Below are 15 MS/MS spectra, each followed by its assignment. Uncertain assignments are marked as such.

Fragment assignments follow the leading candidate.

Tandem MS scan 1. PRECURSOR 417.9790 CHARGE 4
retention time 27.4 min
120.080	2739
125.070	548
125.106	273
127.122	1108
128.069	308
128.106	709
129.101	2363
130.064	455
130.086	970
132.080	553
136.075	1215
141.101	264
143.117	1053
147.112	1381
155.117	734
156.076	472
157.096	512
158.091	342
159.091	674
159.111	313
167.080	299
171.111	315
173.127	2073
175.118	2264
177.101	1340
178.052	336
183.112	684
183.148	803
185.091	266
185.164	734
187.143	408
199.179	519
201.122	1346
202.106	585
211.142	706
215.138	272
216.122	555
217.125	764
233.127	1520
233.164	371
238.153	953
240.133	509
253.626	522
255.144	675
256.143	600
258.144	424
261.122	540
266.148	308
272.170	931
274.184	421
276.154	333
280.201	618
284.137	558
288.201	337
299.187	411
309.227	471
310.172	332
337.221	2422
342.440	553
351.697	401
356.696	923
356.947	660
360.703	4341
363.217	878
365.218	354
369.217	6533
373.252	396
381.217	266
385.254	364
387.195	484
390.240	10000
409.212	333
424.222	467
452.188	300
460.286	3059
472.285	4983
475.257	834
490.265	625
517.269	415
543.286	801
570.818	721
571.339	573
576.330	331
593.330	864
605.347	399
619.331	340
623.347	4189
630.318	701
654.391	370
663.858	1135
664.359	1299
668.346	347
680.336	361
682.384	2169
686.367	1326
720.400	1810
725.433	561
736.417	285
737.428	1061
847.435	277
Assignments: y(1) +K (147.112); y(2) +E (276.154); y(9)(2+) (593.330); y(10)(2+) +W (686.367); y(11)(3+) +P (490.265); b(2) +LS (201.122); y(1)-H2O (129.101); y(1)-NH3 (130.086); y(2)-H2O (258.144); b(2)-H2O (183.112); b(6)-NH3 (736.417); a(2) (173.127); imm W (159.091)
Candidates:
  LSPWIRPDSK[+114.0317]VEK	0.40
  something unlisted	0.60

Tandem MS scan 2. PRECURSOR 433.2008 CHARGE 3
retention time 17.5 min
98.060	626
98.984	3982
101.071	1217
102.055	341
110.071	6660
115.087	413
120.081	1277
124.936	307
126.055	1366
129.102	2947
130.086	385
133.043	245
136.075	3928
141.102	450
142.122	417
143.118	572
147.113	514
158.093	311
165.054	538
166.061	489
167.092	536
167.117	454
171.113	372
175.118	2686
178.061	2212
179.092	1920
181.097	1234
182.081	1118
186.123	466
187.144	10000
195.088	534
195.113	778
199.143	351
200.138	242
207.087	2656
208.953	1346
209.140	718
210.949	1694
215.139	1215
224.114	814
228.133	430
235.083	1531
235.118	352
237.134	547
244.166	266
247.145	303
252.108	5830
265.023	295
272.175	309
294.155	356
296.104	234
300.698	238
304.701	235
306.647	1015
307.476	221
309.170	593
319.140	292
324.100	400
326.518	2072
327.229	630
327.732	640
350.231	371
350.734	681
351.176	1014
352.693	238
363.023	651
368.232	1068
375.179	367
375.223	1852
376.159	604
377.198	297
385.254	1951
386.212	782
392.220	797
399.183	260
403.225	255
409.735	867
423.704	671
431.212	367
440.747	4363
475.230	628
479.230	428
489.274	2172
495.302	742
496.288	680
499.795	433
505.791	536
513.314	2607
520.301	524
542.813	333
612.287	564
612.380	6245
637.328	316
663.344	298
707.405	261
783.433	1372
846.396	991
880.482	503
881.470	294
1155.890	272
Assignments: y(1) +Y (182.081); y(2) +H (319.140); y(3) +G (376.159); y(4) +V (475.230); y(5) +H (612.287); y(5)(2+) (306.647); y(6)(2+) +H (375.179); y(7) +P (846.396); y(7)(2+) (423.704); imm H (110.071); imm C(cam) (133.043); imm Y (136.075)
Candidates:
  KYC[+57.0215]PHHVGHY	0.90

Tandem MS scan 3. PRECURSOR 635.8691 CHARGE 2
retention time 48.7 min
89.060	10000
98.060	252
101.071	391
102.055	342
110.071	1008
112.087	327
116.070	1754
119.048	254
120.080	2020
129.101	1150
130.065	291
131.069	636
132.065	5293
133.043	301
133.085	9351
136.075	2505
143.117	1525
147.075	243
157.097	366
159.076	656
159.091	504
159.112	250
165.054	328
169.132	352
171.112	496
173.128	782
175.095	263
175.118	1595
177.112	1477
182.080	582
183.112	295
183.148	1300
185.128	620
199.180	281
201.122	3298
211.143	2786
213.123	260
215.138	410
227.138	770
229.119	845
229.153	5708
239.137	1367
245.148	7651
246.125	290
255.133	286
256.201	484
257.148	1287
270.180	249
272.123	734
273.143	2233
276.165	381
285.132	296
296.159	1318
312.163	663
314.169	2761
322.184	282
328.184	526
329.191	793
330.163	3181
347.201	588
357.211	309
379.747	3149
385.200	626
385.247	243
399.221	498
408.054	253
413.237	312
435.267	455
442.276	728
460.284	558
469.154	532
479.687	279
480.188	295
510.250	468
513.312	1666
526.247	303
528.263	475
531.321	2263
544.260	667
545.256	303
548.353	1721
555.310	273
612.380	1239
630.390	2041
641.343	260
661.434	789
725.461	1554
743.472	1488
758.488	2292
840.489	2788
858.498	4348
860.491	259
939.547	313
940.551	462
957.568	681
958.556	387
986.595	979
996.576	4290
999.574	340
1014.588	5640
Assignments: y(1) +R (175.118); y(2) +T (276.165); y(3) +A (347.201); y(4) +L (460.284); y(5) +A (531.321); y(6) +V (630.390); y(7) +L (743.472); y(8) +D (858.498); y(9) +V (957.568); y(10) +G (1014.588); b(2) +[+42.0106]-TL (257.148); b(3) +G (314.169); b(4) +V (413.237); b(5) +D (528.263); b(6) +L (641.343); y(3)-H2O (329.191); y(4)-H2O (442.276); y(5)-H2O (513.312); y(6)-H2O (612.380); y(7)-H2O (725.461); y(8)-H2O (840.489); y(9)-H2O (939.547); y(10)-H2O (996.576); b(2)-H2O (239.137); b(3)-H2O (296.159); b(5)-H2O (510.250); a(1) (116.070); a(2) (229.153); int. LGV (270.180); int. GVD (272.123); int. VDL (328.184); int. ALAT (357.211); int. DLVA (399.221); imm R-NH3 (112.087)
Candidates:
  [+42.0106]-TLGVDLVALATR	0.75
  something unlisted	0.25

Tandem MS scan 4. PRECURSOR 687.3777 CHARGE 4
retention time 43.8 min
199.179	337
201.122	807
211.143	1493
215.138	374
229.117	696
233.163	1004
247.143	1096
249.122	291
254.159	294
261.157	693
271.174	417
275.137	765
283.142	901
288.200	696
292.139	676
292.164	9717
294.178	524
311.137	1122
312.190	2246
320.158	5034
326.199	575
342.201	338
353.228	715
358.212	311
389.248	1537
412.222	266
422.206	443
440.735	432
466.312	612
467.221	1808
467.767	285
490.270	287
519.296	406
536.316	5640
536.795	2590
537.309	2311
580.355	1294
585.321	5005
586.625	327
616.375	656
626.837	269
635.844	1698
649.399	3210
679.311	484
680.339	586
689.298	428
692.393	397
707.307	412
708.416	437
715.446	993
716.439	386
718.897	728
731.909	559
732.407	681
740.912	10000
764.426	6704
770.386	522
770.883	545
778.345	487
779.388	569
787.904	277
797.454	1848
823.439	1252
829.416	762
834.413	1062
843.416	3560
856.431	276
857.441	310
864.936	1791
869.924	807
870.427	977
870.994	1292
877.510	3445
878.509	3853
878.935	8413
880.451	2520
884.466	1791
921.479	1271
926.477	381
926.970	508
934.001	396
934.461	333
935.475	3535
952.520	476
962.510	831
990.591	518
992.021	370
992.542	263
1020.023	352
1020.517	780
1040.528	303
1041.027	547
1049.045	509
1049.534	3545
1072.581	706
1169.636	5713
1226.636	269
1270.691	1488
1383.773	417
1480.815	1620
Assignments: y(2) +IR (288.200); y(3) +T (389.248); y(4) +F (536.316); y(5) +I (649.399); y(6) +D (764.426); y(7) +L (877.510); y(8) +L (990.591); y(15)(2+) (884.466); y(16)(2+) +V (934.001); y(17)(2+) +G (962.510); y(18)(2+) +D (1020.023); b(2) +RP (254.159); b(3) +V (353.228); b(4) +I (466.312); b(5) +N (580.355); b(6)(2+) +A (326.199); b(7) +G (708.416); b(8) +D (823.439); b(8)(2+) (412.222); b(9) +G (880.451); b(9)(2+) (440.735); b(10)(2+) +V (490.270); b(13)(2+) +GEH[+57.0215] (680.339); b(15)(2+) +PT (779.388); b(16)(2+) +Q (843.416); b(17)(2+) +A (878.935); b(18)(2+) +L (935.475); b(19)(2+) +L (992.021); b(20)(2+) +D (1049.534); y(2)-NH3 (271.174); y(4)-NH3 (519.296); b(15)-H2O(2+) (770.386); b(15)-NH3(2+) (770.883); b(16)-H2O(2+) (834.413); b(17)-H2O(2+) (869.924); b(17)-NH3(2+) (870.427); b(18)-H2O(2+) (926.477); b(18)-NH3(2+) (926.970); b(20)-H2O(2+) (1040.528); b(20)-NH3(2+) (1041.027); int. LD-CO (201.122); int. TI (215.138); int. LD (229.117); int. IF-CO (233.163); int. FT (249.122); int. IF (261.157); int. H[+57.0215]P (292.139); int. LLD (342.201); y(7) M+1 (878.509); y(18)(2+) M+1 (1020.517)
Candidates:
  RPVINAGDGVGEH[+57.0215]PTQALLDIFTIR	0.25
  RPVINAGDGVGE[+57.0215]HPTQALLDIFTIR	0.10
  something unlisted	0.65
The doubt is over which residue is modified.

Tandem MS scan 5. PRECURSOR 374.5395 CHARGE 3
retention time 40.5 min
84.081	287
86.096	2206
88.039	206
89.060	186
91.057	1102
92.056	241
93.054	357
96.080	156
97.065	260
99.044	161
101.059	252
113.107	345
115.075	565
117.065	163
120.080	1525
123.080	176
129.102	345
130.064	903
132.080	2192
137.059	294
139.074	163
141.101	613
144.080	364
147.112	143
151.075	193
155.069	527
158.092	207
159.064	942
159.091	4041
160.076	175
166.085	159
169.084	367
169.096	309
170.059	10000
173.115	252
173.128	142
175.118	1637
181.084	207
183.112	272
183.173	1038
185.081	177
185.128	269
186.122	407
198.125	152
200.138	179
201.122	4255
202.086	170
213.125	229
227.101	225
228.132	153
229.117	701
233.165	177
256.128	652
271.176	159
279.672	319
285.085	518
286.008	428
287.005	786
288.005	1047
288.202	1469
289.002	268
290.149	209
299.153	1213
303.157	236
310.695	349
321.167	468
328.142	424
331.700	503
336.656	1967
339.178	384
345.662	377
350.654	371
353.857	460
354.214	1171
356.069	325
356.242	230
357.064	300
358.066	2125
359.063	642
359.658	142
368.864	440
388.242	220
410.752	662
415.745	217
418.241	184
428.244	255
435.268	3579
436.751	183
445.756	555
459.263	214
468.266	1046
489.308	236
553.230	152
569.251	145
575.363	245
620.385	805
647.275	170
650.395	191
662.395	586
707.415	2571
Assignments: y(1) +R (175.118); y(2) +L (288.202); y(3) +F (435.268); y(4) +K[+57.0215] (620.385); y(4)(2+) (310.695); y(5) +S (707.415); y(5)(2+) (354.214); y(6)(2+) +L (410.752); y(7)(2+) +D (468.266); y(1)-NH3 (158.092); y(2)-NH3 (271.176); y(3)-NH3 (418.241); y(7)-H2O(2+) (459.263); p-NH3(3+) (368.864); imm L/I (86.096); imm D (88.039); imm F (120.080); imm W (159.091)
Candidates:
  WDLSK[+57.0215]FLR	0.90

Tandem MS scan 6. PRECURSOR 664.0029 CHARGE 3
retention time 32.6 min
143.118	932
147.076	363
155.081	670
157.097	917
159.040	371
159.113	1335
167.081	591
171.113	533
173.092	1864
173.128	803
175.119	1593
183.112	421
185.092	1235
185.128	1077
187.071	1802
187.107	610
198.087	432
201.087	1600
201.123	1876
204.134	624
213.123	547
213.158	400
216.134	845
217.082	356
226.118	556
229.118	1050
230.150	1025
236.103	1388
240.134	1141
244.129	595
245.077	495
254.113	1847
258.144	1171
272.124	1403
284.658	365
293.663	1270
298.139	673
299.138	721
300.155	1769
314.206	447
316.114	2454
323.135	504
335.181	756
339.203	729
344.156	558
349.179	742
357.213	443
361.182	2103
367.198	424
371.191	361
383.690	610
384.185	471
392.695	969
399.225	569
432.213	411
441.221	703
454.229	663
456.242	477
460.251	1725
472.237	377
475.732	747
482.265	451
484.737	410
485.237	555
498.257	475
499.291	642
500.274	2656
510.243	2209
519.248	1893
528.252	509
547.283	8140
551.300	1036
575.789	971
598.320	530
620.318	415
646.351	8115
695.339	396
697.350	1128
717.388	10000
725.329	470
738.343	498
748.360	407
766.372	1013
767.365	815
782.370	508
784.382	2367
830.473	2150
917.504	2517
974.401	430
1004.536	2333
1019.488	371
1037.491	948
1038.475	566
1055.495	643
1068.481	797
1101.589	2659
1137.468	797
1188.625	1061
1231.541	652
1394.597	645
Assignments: none
Candidates: no confident match

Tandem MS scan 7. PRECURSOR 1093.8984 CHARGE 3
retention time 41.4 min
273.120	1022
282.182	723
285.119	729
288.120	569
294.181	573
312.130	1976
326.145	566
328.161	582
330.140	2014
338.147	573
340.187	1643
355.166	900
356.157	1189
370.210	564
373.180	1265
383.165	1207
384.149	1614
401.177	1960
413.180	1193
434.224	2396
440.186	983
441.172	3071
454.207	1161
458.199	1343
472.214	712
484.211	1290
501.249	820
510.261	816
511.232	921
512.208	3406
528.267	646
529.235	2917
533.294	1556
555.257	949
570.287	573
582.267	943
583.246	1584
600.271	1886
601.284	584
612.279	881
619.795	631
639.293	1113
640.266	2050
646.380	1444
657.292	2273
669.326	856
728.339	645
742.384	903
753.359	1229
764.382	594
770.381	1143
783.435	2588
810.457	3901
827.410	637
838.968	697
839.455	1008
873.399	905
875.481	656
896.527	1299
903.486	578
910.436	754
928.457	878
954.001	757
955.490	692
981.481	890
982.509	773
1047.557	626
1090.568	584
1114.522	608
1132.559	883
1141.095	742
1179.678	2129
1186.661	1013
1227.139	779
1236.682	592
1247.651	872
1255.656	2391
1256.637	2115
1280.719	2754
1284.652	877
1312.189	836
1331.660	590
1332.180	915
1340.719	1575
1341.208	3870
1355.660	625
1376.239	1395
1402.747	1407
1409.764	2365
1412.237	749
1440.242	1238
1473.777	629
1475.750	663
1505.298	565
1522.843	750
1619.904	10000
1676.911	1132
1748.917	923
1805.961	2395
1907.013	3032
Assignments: none
Candidates: no peptide assigned

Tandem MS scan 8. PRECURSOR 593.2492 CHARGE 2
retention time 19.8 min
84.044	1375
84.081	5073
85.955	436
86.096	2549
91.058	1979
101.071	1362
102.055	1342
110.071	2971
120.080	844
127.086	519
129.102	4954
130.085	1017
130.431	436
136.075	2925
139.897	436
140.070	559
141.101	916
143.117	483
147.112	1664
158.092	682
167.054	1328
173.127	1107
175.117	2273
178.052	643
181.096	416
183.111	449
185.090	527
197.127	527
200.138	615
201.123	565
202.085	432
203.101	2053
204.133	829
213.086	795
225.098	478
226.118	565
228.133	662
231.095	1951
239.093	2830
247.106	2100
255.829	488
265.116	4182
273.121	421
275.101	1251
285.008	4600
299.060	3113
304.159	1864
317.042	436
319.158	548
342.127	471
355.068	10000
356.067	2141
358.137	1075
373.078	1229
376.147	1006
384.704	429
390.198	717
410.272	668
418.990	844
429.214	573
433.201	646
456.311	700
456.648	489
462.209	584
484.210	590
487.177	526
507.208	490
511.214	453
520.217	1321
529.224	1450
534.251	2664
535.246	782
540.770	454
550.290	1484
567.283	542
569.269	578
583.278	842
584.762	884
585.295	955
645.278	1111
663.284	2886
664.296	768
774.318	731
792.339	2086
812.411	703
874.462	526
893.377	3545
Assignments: y(1) +R (175.117); y(2) +E (304.159); y(3) +E (433.201); y(4) +T (534.251); y(5) +E (663.284); y(6) +E (792.339); y(7) +T (893.377); y(1)-NH3 (158.092); y(5)-H2O (645.278); y(6)-H2O (774.318); y(8)-NH3(2+) (520.217); b(2)-H2O (275.101); b(3)-H2O (376.147); a(1) (102.055); a(2) (265.116); imm E-H2O (84.044); imm Y (136.075)
Candidates:
  EYTEETEER	0.99

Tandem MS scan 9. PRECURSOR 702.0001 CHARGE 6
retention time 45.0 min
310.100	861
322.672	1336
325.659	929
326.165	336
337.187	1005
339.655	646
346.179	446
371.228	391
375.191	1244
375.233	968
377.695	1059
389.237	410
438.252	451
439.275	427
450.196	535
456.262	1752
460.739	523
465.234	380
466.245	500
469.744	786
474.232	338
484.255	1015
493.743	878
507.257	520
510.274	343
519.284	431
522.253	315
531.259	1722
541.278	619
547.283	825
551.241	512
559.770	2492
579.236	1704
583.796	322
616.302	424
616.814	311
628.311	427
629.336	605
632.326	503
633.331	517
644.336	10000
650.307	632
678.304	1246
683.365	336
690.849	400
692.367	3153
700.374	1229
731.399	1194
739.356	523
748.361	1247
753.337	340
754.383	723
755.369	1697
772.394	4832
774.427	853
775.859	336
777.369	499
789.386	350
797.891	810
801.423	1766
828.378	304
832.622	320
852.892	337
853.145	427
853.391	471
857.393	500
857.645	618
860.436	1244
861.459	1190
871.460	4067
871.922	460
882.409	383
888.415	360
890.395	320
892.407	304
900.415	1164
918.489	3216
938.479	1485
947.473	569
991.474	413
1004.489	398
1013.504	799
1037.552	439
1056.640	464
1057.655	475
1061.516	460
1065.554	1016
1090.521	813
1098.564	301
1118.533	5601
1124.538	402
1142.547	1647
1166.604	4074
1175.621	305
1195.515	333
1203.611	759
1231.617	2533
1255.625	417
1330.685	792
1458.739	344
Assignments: none
Candidates: unidentified

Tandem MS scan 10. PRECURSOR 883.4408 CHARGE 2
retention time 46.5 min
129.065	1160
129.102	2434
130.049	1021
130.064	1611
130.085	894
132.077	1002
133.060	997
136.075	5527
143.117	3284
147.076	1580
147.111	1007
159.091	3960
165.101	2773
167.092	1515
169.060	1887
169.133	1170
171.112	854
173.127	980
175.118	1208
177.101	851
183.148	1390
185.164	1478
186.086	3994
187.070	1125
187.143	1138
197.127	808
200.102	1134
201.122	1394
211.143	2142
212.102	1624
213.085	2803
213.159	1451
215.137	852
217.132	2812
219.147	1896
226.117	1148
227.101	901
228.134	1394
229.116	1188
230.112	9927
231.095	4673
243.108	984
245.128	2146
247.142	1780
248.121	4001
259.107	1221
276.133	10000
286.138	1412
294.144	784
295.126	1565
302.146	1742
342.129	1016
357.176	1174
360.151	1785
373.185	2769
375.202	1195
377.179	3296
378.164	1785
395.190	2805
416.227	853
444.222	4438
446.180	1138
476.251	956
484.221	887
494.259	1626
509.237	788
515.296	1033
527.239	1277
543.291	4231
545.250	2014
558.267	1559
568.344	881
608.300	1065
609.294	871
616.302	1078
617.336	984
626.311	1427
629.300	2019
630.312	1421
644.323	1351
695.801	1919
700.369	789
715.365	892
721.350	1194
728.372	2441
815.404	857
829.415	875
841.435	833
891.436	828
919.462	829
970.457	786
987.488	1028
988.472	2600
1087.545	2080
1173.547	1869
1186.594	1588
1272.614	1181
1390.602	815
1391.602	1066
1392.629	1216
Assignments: y(2) +QT (248.121); y(3) +F (395.190); y(4) +V (494.259); b(2) +GQ (186.086); b(6) (558.267); b(7) +A (629.300); b(8) +V (728.372); b(9) +S (815.404); b(11) +TA (987.488); b(13) +GE (1173.547); b(14) +V (1272.614); y(2)-H2O (230.112); y(2)-NH3 (231.095); y(3)-H2O (377.179); y(3)-NH3 (378.164); y(4)-H2O (476.251); b(2)-NH3 (169.060); b(11)-NH3 (970.457); a(8) (700.369); int. GAA (200.102); int. FGA (276.133); int. GEV (286.138); int. PFG (302.146); int. AGEV (357.176); int. QPF (373.185); int. VFQ (375.202); int. PFGAA (444.222); int. PFGAAV (543.291)
Candidates:
  GQPFGAAVSTAGEVVFQT	0.99

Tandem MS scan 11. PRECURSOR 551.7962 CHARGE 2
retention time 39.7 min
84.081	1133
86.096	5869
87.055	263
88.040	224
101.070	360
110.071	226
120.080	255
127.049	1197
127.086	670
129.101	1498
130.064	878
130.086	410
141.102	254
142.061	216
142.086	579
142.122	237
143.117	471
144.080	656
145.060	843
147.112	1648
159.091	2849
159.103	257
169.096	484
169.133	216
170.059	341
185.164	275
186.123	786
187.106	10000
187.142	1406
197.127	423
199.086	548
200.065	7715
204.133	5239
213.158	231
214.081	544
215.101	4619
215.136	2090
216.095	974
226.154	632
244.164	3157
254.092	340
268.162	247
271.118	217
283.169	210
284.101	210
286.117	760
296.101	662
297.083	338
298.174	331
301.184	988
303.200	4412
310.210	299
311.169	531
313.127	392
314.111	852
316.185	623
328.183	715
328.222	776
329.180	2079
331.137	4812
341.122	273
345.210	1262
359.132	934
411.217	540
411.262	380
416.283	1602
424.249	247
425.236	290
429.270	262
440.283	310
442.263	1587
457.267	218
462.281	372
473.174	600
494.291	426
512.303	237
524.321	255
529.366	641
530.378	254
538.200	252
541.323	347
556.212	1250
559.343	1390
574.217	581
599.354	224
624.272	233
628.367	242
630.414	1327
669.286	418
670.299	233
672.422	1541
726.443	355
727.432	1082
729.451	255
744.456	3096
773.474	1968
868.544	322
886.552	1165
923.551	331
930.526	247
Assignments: y(1) +K (147.112); y(2) +G (204.133); y(3) +V (303.200); y(4) +I (416.283); y(5) +L (529.366); y(6) +T (630.414); y(7) +N (744.456); y(8) +W (930.526); b(2) +[+57.0215]-DW (359.132); b(3) +N (473.174); b(4) +T (574.217); y(1)-H2O (129.101); y(1)-NH3 (130.086); y(2)-H2O (186.123); y(2)-NH3 (187.106); y(7)-H2O (726.443); y(7)-NH3 (727.432); b(2)-H2O (341.122); b(4)-H2O (556.212); a(1) (145.060); a(2) (331.137); int. IV-CO (185.164); int. TL-CO (187.142); int. TL-H2O (197.127); int. IV (213.158); int. TL (215.136); int. NT (216.095); int. TLI-H2O (310.210); int. NTL-H2O (311.169); int. TLI (328.222); int. NTL (329.180); int. NTLI (442.263); imm K-NH3 (84.081); imm L/I (86.096); imm N (87.055); imm D (88.040); imm W (159.091)
Candidates:
  [+57.0215]-DWNTLIVGK	0.70
  something unlisted	0.30

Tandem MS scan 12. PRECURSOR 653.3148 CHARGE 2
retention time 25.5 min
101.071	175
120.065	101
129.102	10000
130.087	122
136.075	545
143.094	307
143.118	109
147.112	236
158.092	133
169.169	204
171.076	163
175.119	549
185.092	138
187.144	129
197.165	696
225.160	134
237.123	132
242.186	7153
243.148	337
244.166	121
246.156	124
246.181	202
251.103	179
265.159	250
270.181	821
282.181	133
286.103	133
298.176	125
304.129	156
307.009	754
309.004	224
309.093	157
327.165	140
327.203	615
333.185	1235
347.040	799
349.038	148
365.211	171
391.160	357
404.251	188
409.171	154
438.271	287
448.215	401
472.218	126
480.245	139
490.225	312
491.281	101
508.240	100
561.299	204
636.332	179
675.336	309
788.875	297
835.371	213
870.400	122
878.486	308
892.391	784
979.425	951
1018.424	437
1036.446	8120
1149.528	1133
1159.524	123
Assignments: y(1) +R (175.119); y(2) +A (246.156); y(3) +S (333.185); y(4) +D (448.215); y(5) +L (561.299); y(6) +N (675.336); y(7) +C[+57.0215] (835.371); y(8) +G (892.391); y(9) +S (979.425); y(10) +G (1036.446); y(11) +I (1149.528); b(2) +[+57.0215]-VI (270.181); b(3) +G (327.203); y(1)-NH3 (158.092); y(10)-H2O (1018.424); a(1) (129.102); a(2) (242.186)
Candidates:
  [+57.0215]-VIGSGC[+57.0215]NLDSAR	0.85
  something unlisted	0.15

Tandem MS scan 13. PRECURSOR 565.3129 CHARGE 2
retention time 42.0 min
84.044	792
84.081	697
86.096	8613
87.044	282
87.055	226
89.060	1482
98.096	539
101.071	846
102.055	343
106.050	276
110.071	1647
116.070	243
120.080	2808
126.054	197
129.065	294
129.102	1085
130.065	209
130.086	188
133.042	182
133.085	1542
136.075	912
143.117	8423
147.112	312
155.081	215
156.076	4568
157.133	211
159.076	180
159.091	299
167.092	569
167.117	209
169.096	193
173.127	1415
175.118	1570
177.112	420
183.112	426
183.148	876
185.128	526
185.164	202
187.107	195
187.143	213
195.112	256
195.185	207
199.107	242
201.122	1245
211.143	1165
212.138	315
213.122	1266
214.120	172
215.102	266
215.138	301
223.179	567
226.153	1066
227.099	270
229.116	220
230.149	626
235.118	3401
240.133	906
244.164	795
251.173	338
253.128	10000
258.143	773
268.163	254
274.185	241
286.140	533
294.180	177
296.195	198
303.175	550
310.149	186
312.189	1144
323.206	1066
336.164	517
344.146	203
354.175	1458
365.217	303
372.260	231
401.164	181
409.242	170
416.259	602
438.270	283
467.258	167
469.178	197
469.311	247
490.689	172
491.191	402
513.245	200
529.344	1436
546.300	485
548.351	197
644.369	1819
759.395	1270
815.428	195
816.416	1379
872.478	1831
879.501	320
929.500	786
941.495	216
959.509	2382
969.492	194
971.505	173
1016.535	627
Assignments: y(1) +R (175.118); y(2) +Q (303.175); y(3) +L (416.259); y(4) +L (529.344); y(5) +D (644.369); y(6) +D (759.395); y(7) +L (872.478); y(8) +S (959.509); b(2) +[+57.0215]-LS (258.143); y(8)-H2O (941.495); b(2)-H2O (240.133); a(1) (143.117); a(2) (230.149); int. LDD (344.146); imm Q-NH3 (84.044); imm L/I (86.096); imm Q (101.071)
Candidates:
  [+57.0215]-LSLDDLLQR	0.70
  something unlisted	0.30

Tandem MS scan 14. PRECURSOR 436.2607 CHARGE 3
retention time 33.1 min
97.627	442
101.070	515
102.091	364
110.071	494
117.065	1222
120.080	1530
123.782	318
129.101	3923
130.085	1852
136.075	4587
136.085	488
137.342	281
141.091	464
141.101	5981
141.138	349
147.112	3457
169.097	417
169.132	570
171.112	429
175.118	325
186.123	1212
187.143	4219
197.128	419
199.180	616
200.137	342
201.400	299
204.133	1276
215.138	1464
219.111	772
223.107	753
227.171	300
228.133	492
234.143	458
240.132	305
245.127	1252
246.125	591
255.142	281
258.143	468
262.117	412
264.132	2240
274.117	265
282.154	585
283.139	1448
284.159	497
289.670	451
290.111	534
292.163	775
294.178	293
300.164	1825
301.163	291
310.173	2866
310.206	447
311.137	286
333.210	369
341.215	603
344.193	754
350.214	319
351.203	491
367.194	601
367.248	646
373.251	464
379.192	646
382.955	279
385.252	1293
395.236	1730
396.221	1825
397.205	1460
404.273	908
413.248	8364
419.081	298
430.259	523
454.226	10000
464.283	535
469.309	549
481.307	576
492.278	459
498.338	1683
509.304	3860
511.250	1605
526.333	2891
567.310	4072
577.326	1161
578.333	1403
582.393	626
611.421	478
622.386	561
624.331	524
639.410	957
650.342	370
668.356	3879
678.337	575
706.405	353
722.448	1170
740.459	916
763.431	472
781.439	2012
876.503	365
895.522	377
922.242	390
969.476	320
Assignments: y(1) +K (147.112); y(2) +Y (310.173); y(3) +S (397.205); y(4) +G (454.226); y(5) +I (567.310); y(5)(2+) (284.159); y(6) +T (668.356); y(7) +L (781.439); b(1) +[+57.0215]-K (186.123); b(2) +N (300.164); b(3) +I (413.248); b(4) +L (526.333); b(5) +L (639.410); b(6) +T (740.459); y(1)-H2O (129.101); y(1)-NH3 (130.085); y(2)-H2O (292.163); y(3)-H2O (379.192); y(6)-H2O (650.342); y(7)-H2O (763.431); b(2)-H2O (282.154); b(2)-NH3 (283.139); b(3)-H2O (395.236); b(3)-NH3 (396.221); b(4)-NH3 (509.304); b(5)-NH3 (622.386); b(6)-H2O (722.448); a(3) (385.252); a(4) (498.338); a(5) (611.421); p-H2O(3+) (430.259); int. IG (171.112); int. LT-CO (187.143); int. LT-H2O (197.128); int. IL-CO (199.180); int. NI-CO (200.137); int. LT (215.138); int. IL (227.171); int. NI (228.133); int. IGS-H2O (240.132); int. IGS (258.143); int. NIL (341.215); imm Y (136.075)
Candidates:
  [+57.0215]-KNILLTIGSYK	0.85
  something unlisted	0.15

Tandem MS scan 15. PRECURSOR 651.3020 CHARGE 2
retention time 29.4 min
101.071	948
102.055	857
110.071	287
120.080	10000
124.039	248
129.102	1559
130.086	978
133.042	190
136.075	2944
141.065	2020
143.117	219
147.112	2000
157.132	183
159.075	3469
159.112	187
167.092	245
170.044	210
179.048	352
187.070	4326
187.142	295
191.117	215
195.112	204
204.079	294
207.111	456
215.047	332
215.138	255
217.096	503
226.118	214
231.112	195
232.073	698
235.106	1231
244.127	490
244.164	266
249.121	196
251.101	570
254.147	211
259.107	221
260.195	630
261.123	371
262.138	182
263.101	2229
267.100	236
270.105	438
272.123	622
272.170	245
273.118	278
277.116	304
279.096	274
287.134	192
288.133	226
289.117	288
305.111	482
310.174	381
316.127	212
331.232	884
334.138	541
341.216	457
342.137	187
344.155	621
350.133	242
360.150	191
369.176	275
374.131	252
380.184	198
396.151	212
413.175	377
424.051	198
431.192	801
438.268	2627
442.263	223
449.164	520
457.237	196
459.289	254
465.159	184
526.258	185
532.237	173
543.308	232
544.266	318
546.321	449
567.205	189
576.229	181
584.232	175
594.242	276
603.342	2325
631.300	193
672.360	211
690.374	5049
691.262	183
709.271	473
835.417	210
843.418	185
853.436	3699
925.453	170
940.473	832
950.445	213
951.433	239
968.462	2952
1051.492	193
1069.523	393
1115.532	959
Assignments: y(1) +K (147.112); y(2) +I (260.195); y(3) +A (331.232); y(4) +Q (459.289); y(5) +S (546.321); y(6) +G (603.342); y(7) +S (690.374); y(8) +Y (853.436); y(9) +D (968.462); y(10) +F (1115.532); b(2) +GE (187.070); b(3) +F (334.138); b(4) +D (449.164); y(1)-H2O (129.102); y(1)-NH3 (130.086); y(4)-NH3 (442.263); y(7)-H2O (672.360); y(9)-H2O (950.445); y(9)-NH3 (951.433); b(3)-H2O (316.127); a(2) (159.075); int. FD-CO (235.106); int. EF-CO (249.121); int. YS (251.101); int. EF-H2O (259.107); int. FD (263.101); int. GSQ (273.118); int. EF (277.116); int. DY (279.096); int. SQA (287.134); int. GSQA (344.155); int. SGSQ (360.150); imm Q (101.071); imm E (102.055); imm F (120.080); imm Y (136.075)
Candidates:
  GEFDYSGSQAIK	0.99

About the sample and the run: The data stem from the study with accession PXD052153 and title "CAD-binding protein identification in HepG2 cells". organism=Homo sapiens. Recorded for this sample: strain: HepG2; material: cell lysate; genotype: stable expression of FLAG-tagged CAD; treatment: pull-down with bait FLAG-CAD; extract: anti-FLAG M2 affinity purification, on-bead tryptic digest. Enzyme: trypsin. These are HCD spectra acquired on Q Exactive.